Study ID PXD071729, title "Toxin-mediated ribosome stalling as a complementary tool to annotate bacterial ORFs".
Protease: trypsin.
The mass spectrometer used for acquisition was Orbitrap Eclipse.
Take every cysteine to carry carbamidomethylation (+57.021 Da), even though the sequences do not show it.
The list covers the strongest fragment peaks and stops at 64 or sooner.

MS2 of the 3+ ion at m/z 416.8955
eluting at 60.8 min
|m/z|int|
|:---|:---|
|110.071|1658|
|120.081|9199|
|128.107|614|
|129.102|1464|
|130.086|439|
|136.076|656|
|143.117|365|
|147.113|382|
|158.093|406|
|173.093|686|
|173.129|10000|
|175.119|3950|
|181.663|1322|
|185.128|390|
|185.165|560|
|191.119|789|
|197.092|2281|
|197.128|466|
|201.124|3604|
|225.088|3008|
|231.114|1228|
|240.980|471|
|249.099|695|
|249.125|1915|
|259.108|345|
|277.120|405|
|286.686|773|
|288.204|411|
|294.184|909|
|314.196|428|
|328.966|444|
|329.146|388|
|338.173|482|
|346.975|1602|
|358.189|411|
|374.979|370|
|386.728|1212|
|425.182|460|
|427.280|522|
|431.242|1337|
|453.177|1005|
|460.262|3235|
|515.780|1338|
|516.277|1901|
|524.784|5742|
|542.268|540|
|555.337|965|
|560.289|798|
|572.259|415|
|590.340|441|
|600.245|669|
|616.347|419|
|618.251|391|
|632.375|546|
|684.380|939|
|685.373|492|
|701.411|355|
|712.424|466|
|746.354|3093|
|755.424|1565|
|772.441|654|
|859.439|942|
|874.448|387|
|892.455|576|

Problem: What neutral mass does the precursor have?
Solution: 1247.665 Da; that is (m/z − 1.00728) times 3.

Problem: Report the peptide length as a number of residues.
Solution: It contains 10 residues.

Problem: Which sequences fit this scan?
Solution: SIEFAEQIRR 0.99

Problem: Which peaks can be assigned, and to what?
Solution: 120.081 = immonium F, 158.093 = y1-NH3, 173.129 = a2, 175.119 = y1, 201.124 = b2, 249.125 = int. EF-CO, 259.108 = int. EF-H2O, 277.120 = int. EF, 286.686 = y4^2, 314.196 = y2-NH3, 329.146 = int. AEQ, 386.728 = y6^2, 427.280 = y3-NH3, 460.262 = y7^2, 515.780 = y8-H2O^2, 516.277 = y8-NH3^2, 524.784 = y8^2, 555.337 = y4-NH3, 684.380 = y5-NH3, 701.411 = y5, 755.424 = y6-NH3, 772.441 = y6